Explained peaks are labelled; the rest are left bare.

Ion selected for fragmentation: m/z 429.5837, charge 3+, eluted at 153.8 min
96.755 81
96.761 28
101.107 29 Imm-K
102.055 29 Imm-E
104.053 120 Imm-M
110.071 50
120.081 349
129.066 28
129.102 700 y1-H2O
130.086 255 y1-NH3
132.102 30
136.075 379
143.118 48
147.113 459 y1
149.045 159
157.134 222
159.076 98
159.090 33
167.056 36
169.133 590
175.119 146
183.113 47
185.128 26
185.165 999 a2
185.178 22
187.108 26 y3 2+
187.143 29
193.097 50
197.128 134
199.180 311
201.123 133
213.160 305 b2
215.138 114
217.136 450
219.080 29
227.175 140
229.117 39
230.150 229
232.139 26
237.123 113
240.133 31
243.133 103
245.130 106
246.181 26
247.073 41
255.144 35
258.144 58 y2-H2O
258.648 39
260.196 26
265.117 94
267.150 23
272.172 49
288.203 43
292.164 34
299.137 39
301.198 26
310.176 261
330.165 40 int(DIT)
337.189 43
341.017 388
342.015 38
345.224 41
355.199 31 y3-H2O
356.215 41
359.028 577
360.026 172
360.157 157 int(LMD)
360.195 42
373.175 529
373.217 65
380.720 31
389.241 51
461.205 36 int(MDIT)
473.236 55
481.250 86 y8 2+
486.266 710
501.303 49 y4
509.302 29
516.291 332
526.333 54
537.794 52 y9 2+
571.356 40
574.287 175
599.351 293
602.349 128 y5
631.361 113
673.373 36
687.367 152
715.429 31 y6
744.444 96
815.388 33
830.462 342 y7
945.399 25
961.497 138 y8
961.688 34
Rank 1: IVLMDITKPEK (99%)
Theoretical neutral mass: 1285.7316 Da
Bonds covered: 8 of 10
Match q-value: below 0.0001
Source protein: Ferritin (TRIADDRAFT_37874, B3RZS9)
Location: 76-86
Looks chimeric with: RTDLLLTYYK [z=3] - y2 310.176, y3 473.236, b4 486.266, y4 574.287, b5 599.351, y5 687.367

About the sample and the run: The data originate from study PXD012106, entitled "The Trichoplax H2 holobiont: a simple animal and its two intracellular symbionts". Sample from Trichoplax sp. H2. Sample conditions: material: whole animals. Digested with trypsin. These are HCD spectra acquired on Q Exactive.